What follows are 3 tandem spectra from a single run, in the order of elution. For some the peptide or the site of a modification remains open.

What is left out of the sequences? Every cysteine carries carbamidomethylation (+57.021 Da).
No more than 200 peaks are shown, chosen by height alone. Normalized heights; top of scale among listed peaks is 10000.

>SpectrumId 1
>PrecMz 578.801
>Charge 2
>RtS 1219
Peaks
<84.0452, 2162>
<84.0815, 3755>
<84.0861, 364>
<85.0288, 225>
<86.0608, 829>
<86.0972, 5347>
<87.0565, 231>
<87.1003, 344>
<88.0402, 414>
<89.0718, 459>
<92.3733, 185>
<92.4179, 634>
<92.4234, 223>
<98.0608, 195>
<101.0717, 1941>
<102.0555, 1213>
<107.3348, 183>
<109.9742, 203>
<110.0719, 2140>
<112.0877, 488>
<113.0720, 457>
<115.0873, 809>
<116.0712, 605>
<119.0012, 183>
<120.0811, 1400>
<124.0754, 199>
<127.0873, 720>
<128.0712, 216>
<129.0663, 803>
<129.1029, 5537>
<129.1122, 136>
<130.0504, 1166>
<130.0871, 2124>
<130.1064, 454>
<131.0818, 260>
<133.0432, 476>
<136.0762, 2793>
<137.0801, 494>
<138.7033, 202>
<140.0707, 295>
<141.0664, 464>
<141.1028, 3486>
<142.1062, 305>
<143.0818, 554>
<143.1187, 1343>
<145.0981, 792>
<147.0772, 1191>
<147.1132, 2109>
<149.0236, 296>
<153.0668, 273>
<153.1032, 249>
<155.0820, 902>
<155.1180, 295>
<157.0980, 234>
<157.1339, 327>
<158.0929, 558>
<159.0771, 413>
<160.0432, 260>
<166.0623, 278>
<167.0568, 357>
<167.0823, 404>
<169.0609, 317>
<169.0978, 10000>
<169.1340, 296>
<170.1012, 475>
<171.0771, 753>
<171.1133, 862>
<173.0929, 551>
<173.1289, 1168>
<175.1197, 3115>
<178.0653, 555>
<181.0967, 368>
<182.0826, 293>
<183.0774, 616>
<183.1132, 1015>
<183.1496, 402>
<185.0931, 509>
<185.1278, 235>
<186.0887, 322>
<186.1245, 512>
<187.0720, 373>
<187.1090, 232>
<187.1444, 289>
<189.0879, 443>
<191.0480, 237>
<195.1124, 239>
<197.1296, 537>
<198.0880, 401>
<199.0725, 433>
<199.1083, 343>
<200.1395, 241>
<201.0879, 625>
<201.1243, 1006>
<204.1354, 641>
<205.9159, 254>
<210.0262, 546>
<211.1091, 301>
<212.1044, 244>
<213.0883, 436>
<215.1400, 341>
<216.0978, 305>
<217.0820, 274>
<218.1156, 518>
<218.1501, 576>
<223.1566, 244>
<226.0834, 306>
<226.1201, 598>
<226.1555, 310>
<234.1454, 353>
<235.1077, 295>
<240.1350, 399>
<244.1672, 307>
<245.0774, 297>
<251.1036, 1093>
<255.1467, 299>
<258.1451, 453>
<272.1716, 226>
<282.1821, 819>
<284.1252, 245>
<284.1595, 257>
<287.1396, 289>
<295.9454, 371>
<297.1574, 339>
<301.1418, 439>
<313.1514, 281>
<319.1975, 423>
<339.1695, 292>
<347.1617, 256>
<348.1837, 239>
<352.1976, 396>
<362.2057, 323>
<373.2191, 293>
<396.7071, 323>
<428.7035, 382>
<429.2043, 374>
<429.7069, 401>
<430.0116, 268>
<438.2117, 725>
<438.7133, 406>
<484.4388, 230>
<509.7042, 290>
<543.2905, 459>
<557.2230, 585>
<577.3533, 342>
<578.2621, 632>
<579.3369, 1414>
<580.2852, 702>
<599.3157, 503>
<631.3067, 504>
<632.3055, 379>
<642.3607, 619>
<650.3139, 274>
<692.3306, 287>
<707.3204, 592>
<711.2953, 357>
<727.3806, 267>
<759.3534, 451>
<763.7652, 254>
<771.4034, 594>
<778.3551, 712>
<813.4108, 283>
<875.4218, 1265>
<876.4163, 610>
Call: PALPAGSEDTAK, probability 0.99
Modified residues: none; Monoisotopic mass: 1155.5772 Da; Cleavages seen: 7 of 11; Order not fixed by the main ion series: P1-A2, G6-D9
Peak labels: 147.1132: y1 | 218.1501: y2 | 319.1975: y3 | 707.3204: y7 | 778.3551: y8 | 875.4218: y9 | 438.2117: y9²⁺ | 169.0978: b2 | 282.1821: b3 | 129.1029: y1-H2O | 130.0871: y1-NH3 | 200.1395: y2-H2O | 201.1243: y2-NH3 | 141.1028: a2 | 198.0880: internal AGS-H2O | 216.0978: internal AGS | 226.1201: internal PAG | 313.1514: internal PAGS | 557.2230: internal PAGSED | 84.0452: Imm-E-H2O | 84.0815: Imm-K-NH3 | 86.0972: Imm-L/I | 88.0402: Imm-D | 102.0555: Imm-E | 87.1003: Imm-L/I M+1 | 142.1062: a2 M+1 | 170.1012: b2 M+1 | 438.7133: y9²⁺ M+1

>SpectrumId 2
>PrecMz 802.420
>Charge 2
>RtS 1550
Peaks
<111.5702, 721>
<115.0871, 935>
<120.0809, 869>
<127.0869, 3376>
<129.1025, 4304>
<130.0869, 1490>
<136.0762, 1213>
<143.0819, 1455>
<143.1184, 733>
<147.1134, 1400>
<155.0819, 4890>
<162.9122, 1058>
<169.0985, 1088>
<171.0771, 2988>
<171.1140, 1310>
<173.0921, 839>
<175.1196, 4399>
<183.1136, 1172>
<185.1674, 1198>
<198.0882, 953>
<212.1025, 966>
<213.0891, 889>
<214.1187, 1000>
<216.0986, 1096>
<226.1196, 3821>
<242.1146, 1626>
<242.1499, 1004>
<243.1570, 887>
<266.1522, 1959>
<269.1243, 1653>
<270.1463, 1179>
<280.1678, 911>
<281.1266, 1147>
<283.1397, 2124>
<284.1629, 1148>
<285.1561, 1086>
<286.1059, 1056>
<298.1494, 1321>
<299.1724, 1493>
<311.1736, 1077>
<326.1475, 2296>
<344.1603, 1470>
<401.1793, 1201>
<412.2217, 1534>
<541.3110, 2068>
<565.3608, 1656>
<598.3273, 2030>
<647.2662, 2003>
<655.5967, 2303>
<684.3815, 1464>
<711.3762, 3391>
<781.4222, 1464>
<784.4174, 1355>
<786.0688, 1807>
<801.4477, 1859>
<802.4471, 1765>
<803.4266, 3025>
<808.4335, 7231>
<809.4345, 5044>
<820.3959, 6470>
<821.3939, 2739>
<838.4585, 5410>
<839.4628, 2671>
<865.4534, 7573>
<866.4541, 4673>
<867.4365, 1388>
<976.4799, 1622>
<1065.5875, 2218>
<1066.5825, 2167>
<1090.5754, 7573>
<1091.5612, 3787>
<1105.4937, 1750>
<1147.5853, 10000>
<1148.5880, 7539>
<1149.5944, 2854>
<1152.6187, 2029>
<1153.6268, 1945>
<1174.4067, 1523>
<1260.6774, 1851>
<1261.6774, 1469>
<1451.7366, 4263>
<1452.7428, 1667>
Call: GSAGALGPQGPP[Oxidation]GPP[Oxidation]GVR, probability 0.70; or anything else, probability 0.30
Peak labels: 175.1196: y1 | 541.3110: y5 | 598.3273: y6 | 711.3762: y7 | 808.4335: y8 | 865.4534: y9 | 1090.5754: y11 | 1147.5853: y12 | 1260.6774: y13 | 216.0986: b3 | 344.1603: b5 | 976.4799: y10-NH3 | 198.0882: b3-H2O | 326.1475: b5-H2O | 242.1499: internal GAL | 270.1463: internal P[Oxidation]GV | 283.1397: internal GPQ | 299.1724: internal GALG | 809.4345: y8 M+1 | 866.4541: y9 M+1 | 1148.5880: y12 M+1 | 1149.5944: y12 M+2 | 1261.6774: y13 M+1

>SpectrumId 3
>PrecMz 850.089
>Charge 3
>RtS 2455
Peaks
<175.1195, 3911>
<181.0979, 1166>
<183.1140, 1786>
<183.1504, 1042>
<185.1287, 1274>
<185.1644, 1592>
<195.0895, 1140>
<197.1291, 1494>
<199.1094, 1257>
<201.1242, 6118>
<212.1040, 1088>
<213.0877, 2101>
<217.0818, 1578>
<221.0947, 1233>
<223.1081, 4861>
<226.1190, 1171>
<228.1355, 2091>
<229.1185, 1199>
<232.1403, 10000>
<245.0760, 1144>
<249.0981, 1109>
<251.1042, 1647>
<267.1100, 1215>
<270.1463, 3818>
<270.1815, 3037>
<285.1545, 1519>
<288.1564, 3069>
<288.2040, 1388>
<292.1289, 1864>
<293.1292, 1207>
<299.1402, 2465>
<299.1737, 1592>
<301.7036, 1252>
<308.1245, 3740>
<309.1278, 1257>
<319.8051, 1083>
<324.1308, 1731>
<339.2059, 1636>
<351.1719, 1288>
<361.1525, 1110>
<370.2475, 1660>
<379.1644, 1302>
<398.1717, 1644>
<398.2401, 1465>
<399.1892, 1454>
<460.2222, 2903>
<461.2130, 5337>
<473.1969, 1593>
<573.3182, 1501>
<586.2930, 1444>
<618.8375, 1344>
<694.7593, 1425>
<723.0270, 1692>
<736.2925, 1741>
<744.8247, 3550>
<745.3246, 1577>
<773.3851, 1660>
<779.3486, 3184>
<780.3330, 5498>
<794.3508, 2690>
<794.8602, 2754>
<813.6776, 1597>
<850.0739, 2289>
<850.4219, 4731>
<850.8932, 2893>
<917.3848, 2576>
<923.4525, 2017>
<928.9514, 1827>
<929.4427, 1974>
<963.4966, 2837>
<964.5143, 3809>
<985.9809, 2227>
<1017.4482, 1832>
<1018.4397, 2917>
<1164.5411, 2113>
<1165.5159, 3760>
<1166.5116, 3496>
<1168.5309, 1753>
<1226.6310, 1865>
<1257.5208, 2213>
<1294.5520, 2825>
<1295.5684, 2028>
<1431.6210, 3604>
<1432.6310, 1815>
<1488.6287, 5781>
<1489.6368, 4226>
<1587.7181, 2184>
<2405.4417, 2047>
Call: SLSYGAIGVIVGHEFTHGFDNN[Deamidated]GR, probability 0.98
Modified residues: deamidation on N22; Monoisotopic mass: 2547.2143 Da; Cleavages seen: 14 of 23; Order not fixed by the main ion series: S1-L2, Y4-I7, G8-I10, G18-D20, N21-N22
Peak labels: 175.1195: y1 | 232.1403: y2 | 461.2130: y4 | 780.3330: y7 | 917.3848: y8 | 1018.4397: y9 | 1165.5159: y10 | 1294.5520: y11 | 1431.6210: y12 | 1488.6287: y13 | 744.8247: y13²⁺ | 1587.7181: y14 | 794.3508: y14²⁺ | 928.9514: y17²⁺ | 201.1242: b2 | 288.1564: b3 | 736.2925: y13-NH3²⁺ | 183.1140: b2-H2O | 270.1463: b3-H2O | 618.8375: b13-H2O²⁺ | 185.1287: internal AI | 195.0895: internal GH | 221.0947: internal YG | 223.1081: internal SY-CO | 249.0981: internal HE-H2O | 251.1042: internal SY | 267.1100: internal HE | 270.1815: internal IGV | 292.1289: internal YGA | 299.1737: internal GAIG | 308.1245: internal SYG | 324.1308: internal GHE | 379.1644: internal SYGA | 309.1278: internal SYG M+1 | 745.3246: y13²⁺ M+1 | 1166.5116: y10 M+1 | 1432.6310: y12 M+1 | 1489.6368: y13 M+1

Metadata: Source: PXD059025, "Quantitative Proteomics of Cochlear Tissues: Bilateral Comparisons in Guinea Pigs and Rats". The study covers Rattus norvegicus and Cavia porcellus. Recorded for this sample: run type: fraction series; material: cochlea (whole tissue); health: healthy; extract: SDS-PAGE in-gel trypsin digest; fraction: gel slice 3. Proteolysis was carried out with trypsin. Instrument: Q Exactive (fragmentation by HCD).